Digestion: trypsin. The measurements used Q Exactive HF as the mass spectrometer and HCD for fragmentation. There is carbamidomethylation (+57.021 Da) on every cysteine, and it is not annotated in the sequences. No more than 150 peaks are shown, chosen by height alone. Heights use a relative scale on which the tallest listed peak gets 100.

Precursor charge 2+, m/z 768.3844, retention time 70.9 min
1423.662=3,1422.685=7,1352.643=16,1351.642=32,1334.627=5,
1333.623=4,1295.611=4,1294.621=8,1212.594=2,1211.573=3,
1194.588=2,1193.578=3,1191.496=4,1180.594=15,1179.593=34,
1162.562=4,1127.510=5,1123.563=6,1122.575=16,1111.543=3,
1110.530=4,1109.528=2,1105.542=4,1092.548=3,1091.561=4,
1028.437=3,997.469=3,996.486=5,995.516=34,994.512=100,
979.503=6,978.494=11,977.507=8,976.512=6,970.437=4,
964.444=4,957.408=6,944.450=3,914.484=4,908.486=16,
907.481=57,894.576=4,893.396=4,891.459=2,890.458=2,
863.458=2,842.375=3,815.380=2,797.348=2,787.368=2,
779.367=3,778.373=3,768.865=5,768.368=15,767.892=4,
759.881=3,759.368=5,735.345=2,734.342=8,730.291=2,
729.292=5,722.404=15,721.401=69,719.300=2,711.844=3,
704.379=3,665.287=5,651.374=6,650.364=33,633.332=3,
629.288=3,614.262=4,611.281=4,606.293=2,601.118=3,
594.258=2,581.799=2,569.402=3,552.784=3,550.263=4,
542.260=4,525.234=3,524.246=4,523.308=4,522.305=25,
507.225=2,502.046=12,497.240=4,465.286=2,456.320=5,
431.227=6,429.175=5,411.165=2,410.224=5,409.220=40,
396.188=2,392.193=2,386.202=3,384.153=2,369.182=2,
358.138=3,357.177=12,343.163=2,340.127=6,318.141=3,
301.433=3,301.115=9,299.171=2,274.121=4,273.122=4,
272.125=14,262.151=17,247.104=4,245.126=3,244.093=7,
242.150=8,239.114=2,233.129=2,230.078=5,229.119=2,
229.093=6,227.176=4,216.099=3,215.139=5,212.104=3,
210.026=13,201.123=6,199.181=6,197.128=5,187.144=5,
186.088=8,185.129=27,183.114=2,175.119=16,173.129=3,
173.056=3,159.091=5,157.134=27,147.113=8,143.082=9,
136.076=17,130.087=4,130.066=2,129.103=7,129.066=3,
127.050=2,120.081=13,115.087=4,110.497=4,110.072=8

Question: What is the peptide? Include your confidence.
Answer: {"LAGDGQSWAQIFSR": "firm"}

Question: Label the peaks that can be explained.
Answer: y8 994.512; y6 721.401; y7 907.481; y3 409.220; y8 isotope 995.516; y10 1179.593; y5 650.364; y12 1351.642; b2 185.129; a2 157.134; y4 522.305; y2 262.151; y7 isotope 908.486; y12 isotope 1352.643; y1 175.119; y9 1122.575; y10 isotope 1180.594; y6 isotope 722.404; imm F 120.081; b4 357.177; int DGQ 301.115; y11 1294.621; b3 242.150; int GQ 186.088; y13 1422.685; int AGD 244.093; y8-18 976.512; y12-17 1334.627; y3 isotope 410.224; imm W 159.091; int GDG 230.078; int GQS 273.122; b11-17 1110.530; y9-17 1105.542; b6 542.260; y12-18 1333.623; y10-17 1162.562; y4 isotope 523.308; b7-18 611.281; b6-18 524.246; int SW 274.121; b6-17 525.234; b7 629.288; y13^2+ 711.844; int AG 129.066; int QS 216.099; int GDGQ 358.138; y5-17 633.332; int GD 173.056; y6-17 704.379; y9-18^2+ 552.784; y2-17 245.126; y7-17 890.458; y7-17 isotope 891.459; y3-17 392.193; b5-18 396.188

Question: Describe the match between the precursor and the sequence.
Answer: The error is +0.9 ppm, given a calculated m/z of 768.3837.

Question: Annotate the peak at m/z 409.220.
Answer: m/z 409.220 is identified as y3, representing the last 3 residues (FSR), charge 1+.